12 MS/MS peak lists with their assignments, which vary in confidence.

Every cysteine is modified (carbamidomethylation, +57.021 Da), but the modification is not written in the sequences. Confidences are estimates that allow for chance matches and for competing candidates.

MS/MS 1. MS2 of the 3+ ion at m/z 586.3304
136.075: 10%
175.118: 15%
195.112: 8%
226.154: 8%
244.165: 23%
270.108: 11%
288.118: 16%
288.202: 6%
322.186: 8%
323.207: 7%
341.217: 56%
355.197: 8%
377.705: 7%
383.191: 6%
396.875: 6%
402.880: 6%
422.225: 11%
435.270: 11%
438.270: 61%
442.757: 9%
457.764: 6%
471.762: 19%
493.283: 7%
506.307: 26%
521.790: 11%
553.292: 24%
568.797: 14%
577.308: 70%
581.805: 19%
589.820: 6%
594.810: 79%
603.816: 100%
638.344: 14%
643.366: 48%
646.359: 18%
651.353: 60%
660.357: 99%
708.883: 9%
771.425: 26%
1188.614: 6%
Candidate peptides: no reliable match
Measured neutral mass: 1755.969 Da

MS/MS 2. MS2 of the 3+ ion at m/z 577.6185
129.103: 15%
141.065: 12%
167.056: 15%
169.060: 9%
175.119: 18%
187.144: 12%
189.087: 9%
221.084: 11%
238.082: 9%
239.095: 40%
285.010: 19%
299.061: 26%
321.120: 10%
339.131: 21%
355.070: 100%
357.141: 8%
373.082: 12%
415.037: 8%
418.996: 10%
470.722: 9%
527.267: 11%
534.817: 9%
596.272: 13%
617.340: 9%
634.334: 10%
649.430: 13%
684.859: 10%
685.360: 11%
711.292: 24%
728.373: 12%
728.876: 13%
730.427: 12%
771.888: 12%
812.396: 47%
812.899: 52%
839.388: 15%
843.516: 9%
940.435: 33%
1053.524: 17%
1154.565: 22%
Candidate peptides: unknown
Measured neutral mass: 1729.834 Da

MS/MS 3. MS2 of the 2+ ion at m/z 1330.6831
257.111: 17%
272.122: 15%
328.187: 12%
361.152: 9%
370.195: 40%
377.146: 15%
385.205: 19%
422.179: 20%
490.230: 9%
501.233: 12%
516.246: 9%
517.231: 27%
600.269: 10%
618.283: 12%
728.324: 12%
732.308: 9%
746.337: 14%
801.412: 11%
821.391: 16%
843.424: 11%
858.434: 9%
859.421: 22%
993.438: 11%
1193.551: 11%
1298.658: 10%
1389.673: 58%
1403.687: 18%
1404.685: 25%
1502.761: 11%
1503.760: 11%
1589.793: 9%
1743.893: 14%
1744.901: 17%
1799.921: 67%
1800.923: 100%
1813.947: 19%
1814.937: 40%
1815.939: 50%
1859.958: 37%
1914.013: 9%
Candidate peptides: unknown
Measured neutral mass: 2659.352 Da

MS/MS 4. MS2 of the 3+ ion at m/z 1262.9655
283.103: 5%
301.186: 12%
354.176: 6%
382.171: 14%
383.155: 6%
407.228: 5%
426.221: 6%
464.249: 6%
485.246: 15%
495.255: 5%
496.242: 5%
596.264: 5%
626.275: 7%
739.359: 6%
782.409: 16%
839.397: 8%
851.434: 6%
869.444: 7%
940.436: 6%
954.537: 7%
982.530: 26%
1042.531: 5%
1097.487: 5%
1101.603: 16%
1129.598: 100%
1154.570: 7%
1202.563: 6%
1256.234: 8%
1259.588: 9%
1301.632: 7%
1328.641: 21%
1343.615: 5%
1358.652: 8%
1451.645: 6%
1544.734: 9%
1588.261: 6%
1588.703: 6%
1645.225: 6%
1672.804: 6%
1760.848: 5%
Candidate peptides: no reliable match
Measured neutral mass: 3785.875 Da

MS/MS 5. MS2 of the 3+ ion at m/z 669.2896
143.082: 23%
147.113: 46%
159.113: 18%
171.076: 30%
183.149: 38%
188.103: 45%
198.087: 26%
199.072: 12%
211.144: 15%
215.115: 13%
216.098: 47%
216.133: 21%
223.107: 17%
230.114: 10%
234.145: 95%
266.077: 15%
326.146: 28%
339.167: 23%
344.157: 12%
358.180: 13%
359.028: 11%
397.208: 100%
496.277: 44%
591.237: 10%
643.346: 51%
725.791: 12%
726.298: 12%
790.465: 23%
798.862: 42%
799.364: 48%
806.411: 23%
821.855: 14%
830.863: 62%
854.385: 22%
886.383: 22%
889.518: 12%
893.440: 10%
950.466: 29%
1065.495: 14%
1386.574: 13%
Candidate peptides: no reliable match
Measured neutral mass: 2004.847 Da

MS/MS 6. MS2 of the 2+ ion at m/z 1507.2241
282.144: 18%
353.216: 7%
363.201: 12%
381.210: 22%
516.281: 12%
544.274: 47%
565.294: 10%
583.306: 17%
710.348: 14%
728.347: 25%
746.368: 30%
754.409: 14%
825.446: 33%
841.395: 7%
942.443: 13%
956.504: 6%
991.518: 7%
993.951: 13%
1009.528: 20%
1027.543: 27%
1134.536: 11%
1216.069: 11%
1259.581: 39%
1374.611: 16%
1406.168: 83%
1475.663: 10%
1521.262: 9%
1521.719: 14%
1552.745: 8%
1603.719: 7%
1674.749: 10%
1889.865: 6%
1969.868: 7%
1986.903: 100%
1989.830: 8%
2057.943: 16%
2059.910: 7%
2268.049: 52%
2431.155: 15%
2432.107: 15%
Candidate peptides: no confident match
Measured neutral mass: 3012.434 Da

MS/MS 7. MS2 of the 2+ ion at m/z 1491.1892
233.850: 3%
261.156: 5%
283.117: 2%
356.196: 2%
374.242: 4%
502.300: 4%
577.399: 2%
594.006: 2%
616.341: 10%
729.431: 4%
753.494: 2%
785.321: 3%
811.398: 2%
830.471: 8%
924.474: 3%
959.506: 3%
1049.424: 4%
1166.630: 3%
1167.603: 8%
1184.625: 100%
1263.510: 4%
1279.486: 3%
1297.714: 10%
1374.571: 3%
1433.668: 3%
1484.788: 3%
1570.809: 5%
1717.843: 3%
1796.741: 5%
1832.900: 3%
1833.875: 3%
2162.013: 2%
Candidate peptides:
1) VEMGTSSQNDVDM(+15.99)SWIPQETLNQINK via the M+1 peak - confident, 98%
Modifications: oxidation on M13
Source protein: Translocon-associated protein subunit alpha (SSR1, P43307)
Species: Homo sapiens
Measured neutral mass: 2980.364 Da (M+1 peak)
Explained peaks: y2 261.156, LNQ internal 356.196, y3 374.242, y4 502.300, y5 616.341, y6 729.431, y7 830.471, y8 959.506, b10 1049.424, y10-18 1166.630, y10-17 1167.603, y10 1184.625, b12 1263.510, y11 1297.714, y13 1570.809, y14 1717.843, b16 1796.741, y15 1832.900, y15+i 1833.875

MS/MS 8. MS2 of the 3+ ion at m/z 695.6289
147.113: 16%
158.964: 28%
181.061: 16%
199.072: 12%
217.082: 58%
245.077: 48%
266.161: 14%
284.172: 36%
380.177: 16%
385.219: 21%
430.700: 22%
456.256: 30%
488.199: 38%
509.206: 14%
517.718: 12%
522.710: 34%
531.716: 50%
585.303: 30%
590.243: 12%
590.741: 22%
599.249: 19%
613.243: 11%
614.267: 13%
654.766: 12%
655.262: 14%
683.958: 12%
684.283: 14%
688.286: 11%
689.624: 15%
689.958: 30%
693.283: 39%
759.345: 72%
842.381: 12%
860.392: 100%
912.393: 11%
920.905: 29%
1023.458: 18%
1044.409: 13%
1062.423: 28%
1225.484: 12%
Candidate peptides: no peptide assigned
Measured neutral mass: 2083.865 Da

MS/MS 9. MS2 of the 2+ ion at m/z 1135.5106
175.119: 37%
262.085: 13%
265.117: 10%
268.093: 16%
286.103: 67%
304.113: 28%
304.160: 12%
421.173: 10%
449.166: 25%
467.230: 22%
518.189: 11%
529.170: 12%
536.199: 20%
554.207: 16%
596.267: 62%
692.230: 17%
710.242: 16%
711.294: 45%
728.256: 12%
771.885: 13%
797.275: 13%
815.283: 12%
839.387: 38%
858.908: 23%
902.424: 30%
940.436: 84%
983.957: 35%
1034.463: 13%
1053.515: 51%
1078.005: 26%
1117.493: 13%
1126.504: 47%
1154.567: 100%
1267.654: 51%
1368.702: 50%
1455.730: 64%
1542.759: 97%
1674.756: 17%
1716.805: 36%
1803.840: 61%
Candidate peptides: none found
Measured neutral mass: 2269.007 Da

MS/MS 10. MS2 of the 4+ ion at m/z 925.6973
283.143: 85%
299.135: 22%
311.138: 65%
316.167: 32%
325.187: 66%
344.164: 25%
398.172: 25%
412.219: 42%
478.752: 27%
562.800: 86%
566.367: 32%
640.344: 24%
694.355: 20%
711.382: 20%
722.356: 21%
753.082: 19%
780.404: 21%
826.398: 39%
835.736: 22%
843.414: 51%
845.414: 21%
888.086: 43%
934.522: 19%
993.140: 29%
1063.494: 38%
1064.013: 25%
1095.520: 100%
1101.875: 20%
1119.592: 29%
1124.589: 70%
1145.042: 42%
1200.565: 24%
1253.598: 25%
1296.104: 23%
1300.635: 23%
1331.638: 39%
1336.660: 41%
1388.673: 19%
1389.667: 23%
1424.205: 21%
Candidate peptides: unidentified
Measured neutral mass: 3698.760 Da

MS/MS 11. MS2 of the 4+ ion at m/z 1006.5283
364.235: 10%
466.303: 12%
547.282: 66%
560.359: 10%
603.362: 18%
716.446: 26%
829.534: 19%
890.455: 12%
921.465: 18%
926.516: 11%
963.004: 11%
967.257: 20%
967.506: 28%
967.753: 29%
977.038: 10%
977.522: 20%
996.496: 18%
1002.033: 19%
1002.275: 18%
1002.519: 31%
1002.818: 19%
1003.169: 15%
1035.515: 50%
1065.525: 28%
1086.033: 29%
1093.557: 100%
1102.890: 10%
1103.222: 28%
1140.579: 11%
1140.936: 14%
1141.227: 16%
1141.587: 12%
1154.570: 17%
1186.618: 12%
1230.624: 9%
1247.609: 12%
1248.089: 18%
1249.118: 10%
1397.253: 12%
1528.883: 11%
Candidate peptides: no confident match
Measured neutral mass: 4022.084 Da

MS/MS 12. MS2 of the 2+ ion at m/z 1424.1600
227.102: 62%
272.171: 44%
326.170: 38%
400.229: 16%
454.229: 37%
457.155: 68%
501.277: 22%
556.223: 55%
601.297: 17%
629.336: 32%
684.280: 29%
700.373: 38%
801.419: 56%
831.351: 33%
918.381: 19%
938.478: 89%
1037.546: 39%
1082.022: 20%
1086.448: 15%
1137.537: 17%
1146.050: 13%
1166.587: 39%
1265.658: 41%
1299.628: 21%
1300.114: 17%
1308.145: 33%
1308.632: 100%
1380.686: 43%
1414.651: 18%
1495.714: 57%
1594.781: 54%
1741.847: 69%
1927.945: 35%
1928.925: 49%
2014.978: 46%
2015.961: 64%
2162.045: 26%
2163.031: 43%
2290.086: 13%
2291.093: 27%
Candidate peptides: none found
Measured neutral mass: 2846.305 Da

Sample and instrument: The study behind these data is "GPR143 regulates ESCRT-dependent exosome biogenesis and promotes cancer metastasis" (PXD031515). Taxon: Homo sapiens. Data were collected on Q Exactive.